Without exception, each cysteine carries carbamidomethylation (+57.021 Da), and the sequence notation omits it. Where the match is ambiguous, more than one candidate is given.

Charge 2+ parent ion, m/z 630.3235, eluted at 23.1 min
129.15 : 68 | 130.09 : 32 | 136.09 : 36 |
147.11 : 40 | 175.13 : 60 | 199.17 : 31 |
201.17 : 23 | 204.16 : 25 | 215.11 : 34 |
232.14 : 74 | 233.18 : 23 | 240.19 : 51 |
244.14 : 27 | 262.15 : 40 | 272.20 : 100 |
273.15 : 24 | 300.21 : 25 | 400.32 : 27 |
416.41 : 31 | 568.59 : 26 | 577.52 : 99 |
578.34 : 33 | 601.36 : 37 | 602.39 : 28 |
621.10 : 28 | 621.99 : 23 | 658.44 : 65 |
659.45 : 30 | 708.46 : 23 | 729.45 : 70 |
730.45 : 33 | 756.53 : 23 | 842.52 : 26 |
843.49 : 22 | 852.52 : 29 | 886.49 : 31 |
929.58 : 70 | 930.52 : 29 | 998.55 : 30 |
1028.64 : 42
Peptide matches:
* ACVSLAGPTQAGK [99%]
Explained intensity: 42%
Cleavages seen: 8 of 12
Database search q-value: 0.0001
What each peak is: b2 232.14; y10 929.58; y8 729.45; y1-18 129.15; y7 658.44; y11 1028.64; y1 147.11; y6 601.36; y8+i 730.45; y10+i 930.52; b6 602.39; b4-18 400.32; y9 842.52; y2 or a2 204.16; b8 756.53

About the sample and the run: The biological material was derived from Exaiptasia diaphana. Recorded for this sample: material: host tissue fraction (symbionts removed). The peptides result from digestion with trypsin. The fragmentation method was HCD, and the measurements were made on Orbitrap Fusion Lumos. The fragment scans are low resolution (about ±0.5 m/z).